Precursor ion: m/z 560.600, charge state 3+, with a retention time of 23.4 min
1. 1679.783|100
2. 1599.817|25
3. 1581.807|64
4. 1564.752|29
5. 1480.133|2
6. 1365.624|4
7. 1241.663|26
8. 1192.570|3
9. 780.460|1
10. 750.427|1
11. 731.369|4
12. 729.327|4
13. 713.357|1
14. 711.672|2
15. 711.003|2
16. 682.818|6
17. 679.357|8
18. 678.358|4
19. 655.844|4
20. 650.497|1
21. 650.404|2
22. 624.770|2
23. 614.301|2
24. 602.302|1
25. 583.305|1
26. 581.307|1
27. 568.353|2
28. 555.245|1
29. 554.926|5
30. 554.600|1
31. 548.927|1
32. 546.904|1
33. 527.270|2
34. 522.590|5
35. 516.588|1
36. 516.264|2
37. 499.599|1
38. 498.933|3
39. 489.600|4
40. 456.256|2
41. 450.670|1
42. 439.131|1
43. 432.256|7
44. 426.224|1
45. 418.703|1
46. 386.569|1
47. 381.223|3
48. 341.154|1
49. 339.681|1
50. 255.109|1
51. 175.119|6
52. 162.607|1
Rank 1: DRS(+79.97)PLRGSPSDSGLR
Assignment confidence: near certain
Also possible: none in contention
PTMs: phosphorylation on S3
Theoretical neutral mass: 1678.7788 Da
Intensity explained: 53%
Annotation:
1679.78 precursor
1564.75 y14
1241.66 y12
432.26 y4
175.12 y1
554.93 precursor-NH3+++
731.37 y7
655.84 y13-H3PO4++
624.77 b11++
516.26 y10++
439.13 b3
341.15 b3-H3PO4
554.60 precursor-H2O+++
713.36 y7-H2O
426.22 b8-H3PO4++
255.11 b2-NH3

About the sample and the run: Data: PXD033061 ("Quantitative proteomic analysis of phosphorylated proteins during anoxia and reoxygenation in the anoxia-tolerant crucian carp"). The sample derives from Carassius carassius. Sample details: material: brain; extract: phosphopeptides (TiO2 enrichment). Proteolysis: trypsin. The data come from Q Exactive.